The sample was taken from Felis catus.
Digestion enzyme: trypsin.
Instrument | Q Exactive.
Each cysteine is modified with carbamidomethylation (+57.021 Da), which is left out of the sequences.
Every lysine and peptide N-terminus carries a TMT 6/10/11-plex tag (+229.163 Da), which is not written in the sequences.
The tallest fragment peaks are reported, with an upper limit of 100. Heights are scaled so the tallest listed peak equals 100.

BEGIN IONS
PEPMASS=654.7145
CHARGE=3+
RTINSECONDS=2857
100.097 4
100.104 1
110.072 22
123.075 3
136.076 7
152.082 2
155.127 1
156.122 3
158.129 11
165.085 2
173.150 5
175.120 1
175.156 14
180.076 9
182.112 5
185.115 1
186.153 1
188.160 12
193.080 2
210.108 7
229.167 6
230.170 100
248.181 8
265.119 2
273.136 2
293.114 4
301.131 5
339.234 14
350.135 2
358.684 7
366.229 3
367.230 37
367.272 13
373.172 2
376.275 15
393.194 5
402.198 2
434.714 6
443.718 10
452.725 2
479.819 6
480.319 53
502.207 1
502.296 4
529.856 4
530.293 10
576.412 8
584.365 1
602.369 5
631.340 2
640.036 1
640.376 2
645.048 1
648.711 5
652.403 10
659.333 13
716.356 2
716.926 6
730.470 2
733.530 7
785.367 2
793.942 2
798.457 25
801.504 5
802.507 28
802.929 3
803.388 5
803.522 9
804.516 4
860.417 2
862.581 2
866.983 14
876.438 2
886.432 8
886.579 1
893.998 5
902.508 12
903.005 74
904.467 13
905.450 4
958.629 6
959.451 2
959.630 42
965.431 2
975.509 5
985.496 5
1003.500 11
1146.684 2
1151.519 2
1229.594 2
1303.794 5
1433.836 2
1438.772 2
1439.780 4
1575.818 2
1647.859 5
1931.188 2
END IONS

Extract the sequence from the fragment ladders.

Converting the precursor at m/z 654.7145 (3+) to neutral mass gives 1961.122 Da.

For the y series, read from the C-terminus and start from water plus a proton (19.018):
y1 376.275: +357.257 = K(+229.16)
y2 733.530: +357.255 = K(+229.16)
y3 862.581: +129.051 = E
y4 959.630: +97.049 = P
y? 1303.794: +344.164 = residues left unassigned
Intact peptide (MH+) less the final y ion: 658.33 = residues left unassigned

Starting from a proton (1.007), the b series reads from the N-terminus:
b1 367.230: +366.223 = H with the terminal +229.16
b2 530.293: +163.063 = Y
b3 659.333: +129.040 = E
b4 716.356: +57.023 = G
b5 803.388: +87.032 = S
b7 1003.500: +200.112 = possibly L/I + S, or T + V (order not shown)
b9 1229.594: +226.094 = possibly E + P (order not shown)
The whole peptide (MH+ - H2O) lies 714.52 above the last b ion, matching maybe K(+229.16) + K(+229.16)

That gives HYEGS<gap 200.112>PEKK; these steps do not settle the rest.

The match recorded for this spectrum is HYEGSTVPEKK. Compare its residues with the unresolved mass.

- TV: calculated 200.116, observed 200.112
The whole peptide comes to 1961.119 Da, against 1961.122 measured.

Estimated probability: 0.99
Identified fragments:
imm. H 110.072
imm. Y 136.076
cleaved tag 230.170
internal YE-CO 265.119
internal YE 293.114
a1 339.234
internal YEG 350.135
b4++ 358.684
b1 367.230
y2++ 367.272
y1 376.275
b5-H2O++ 393.194
b5++ 402.198
b6-H2O++ 443.718
b6++ 452.725
y4++ 480.319
a2 502.296
y5++ 529.856
b2 530.293
internal PEK 584.365
a3 631.340
p-H2O+++ 648.711
y8++ 652.403
b3 659.333
b4 716.356
y9++ 716.926
y2 733.530
b5-H2O 785.367
b10++ 793.942
y10++ 798.457
b5 803.388
y3 862.581
b6-H2O 886.432
y4 959.630
a7 975.509
b7-H2O 985.496
b7 1003.500
b9 1229.594
y8 1303.794